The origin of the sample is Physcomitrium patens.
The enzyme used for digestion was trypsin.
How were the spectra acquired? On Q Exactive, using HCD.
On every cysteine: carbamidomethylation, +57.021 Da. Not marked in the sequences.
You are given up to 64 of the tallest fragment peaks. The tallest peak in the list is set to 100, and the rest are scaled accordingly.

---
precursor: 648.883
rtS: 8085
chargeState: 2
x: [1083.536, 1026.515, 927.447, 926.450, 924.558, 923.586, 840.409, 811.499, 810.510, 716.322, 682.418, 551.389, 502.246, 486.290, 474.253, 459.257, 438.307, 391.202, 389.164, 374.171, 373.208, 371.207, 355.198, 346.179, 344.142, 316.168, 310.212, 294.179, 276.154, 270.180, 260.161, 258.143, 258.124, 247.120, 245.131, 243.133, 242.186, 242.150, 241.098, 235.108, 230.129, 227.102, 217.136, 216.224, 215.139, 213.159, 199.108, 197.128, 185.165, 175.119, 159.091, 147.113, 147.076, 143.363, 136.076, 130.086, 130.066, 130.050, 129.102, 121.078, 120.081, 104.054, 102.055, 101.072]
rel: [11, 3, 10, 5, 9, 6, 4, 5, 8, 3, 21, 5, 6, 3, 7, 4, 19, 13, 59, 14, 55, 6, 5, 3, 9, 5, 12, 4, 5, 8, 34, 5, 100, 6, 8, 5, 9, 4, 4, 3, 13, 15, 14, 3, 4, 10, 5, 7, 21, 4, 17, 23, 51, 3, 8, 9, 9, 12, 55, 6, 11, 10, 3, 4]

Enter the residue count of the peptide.
Residues: 11.

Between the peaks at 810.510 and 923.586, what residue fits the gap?
The residue matching the gap of 113.076 is leucine or isoleucine (L/I), residue mass 113.084.

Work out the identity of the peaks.
373.208 [y3], 129.102 [y1-H2O], 147.113 [y1], 682.418 [y6], 438.307 [VIKP internal], 374.171 [b3], 310.212 [PVI internal], 130.086 [y1-NH3], 924.558 [b8], 136.076 [Imm-Y], 810.510 [y7], 923.586 [y8], 276.154 [y2], 355.198 [y3-H2O], 258.143 [y2-H2O], 101.072 [Imm-Q], 102.055 [Imm-E], 346.179 [a3], 486.290 [y4]

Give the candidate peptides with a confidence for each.
[Gln->pyro-Glu]-QYVIKPVIPEK
Posterior probability: 0.99

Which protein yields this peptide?
S-adenosylmethionine synthase (PHYPA_027064, A0A2K1INA6), residues 220 to 230 (shared; other genes: 2).

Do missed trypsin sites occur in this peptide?
Missed sites: 0.